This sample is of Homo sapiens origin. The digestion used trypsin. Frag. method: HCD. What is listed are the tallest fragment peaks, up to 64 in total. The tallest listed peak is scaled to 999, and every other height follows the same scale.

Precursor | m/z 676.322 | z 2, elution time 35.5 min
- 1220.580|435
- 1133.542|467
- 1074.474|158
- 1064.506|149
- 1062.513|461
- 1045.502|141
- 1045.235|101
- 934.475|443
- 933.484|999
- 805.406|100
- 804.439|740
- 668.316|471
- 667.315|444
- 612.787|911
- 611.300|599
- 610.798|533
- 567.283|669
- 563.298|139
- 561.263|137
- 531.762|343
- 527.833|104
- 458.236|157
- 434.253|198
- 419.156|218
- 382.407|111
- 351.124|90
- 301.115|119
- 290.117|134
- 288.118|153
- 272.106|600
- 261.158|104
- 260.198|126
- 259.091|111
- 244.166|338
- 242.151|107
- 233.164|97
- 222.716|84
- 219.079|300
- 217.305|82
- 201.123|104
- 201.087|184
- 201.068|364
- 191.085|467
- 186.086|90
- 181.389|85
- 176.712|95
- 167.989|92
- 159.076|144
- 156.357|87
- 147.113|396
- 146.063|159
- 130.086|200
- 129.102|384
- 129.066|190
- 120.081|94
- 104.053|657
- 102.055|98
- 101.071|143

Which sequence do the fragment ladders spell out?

For precursor m/z 676.322 and charge 2+: neutral mass 1350.629 Da.

y series (read from the C-terminus; start 19.018, water plus a proton):
y1 147.113: +128.095 = K
y3 434.253: +287.140 = a gap that may be M + R, or T + W (this step gives no order)
y4 563.298: +129.045 = E
y6 804.439: +241.141 = a gap that may be L/I + Q (this step gives no order)
y7 933.484: +129.045 = E
y8 1062.513: +129.029 = E
y9 1133.542: +71.029 = A
y10 1220.580: +87.038 = S
The gap from the last y ion to the whole peptide (MH+) is 131.06, which corresponds to M

The b-ion series, read from the N-terminus, with a start of 1.007 (one proton):
b2 219.079: +218.072 = a gap that may be A + M(+15.99), or M + S (this step gives no order)
b3 290.117: +71.038 = A
b4 419.156: +129.039 = E
b 1074.474: +655.318 = a gap, left open
Difference between MH+ less water and the last b ion: 259.15 = a gap that may be K + M (this step gives no order)

Between the cleavages of b 1074.474 and y 434.253, by the precursor mass: 156.08 = R
Between the cleavages of b 1074.474 and y 147.113, by the precursor mass: 131.06 = M

Combined: MSAEE[241.141 Da]ERMK. These steps give only the mass of each gap.

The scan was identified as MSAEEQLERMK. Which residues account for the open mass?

241.141 Da is QL, whose residues add up to 241.143.
Calculated mass 1350.627 Da; observed 1350.629 Da.

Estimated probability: 0.99
Fragment annotation:
933.484  y7
804.439  y6
567.283  y9^2
104.053  M immonium
272.106  b3-18
611.300  y10^2 isotope
610.798  y10^2
191.085  a2
1133.542  y9
1062.513  y8
667.315  precursor-18^2
1220.580  y10
147.113  y1
129.102  y1-18
201.068  b2-18
531.762  y8^2
219.079  b2
419.156  b4
130.086  y1-17
434.253  y3
201.087  internal-AE
1074.474  b9
458.236  y7-18^2
288.118  internal-SAE
159.076  internal-SA
101.071  Q immonium
1045.502  y8-17
563.298  y4
290.117  b3
259.091  internal-EE
242.151  internal-QL
102.055  E immonium